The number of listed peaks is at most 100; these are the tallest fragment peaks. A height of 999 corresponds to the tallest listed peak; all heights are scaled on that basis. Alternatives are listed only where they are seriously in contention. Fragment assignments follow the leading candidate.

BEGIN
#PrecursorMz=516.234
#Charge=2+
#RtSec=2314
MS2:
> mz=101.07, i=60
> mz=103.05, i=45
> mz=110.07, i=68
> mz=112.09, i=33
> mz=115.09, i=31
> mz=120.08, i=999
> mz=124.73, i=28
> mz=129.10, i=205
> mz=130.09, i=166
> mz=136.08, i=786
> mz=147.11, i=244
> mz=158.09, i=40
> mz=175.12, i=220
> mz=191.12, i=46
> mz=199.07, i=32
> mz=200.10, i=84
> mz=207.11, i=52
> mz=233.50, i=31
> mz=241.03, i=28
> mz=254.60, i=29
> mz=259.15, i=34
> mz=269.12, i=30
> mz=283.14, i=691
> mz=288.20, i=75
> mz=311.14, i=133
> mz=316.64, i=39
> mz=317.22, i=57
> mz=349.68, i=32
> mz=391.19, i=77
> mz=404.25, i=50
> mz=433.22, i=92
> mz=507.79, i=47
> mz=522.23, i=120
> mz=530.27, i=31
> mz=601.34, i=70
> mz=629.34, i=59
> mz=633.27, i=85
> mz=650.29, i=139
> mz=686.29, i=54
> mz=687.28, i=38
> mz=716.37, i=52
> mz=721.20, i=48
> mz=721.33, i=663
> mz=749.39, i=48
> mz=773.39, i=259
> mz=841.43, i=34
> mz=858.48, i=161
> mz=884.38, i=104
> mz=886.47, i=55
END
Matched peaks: y1 at 175.12, y3 at 391.19, y4 at 522.23, y5 at 650.29, y6 at 721.33, y7 at 884.38, b2 at 311.14, y1-NH3 at 158.09, y5-NH3 at 633.27, y5-H2O++ at 316.64, a2 at 283.14, int. AQ at 200.10, immonium Q at 101.07, immonium R-NH3 at 112.09, immonium F at 120.08, immonium Y at 136.08
Proposed peptide: FYAQMSER
Confidence in the match: confident, 99%
Elemental formula: C45H66N12O14S
Bonds covered: 6 of 7
Order not shown by the fragments: S6-E7

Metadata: The digestion used trypsin. MS/MS on Q Exactive, fragmentation by HCD.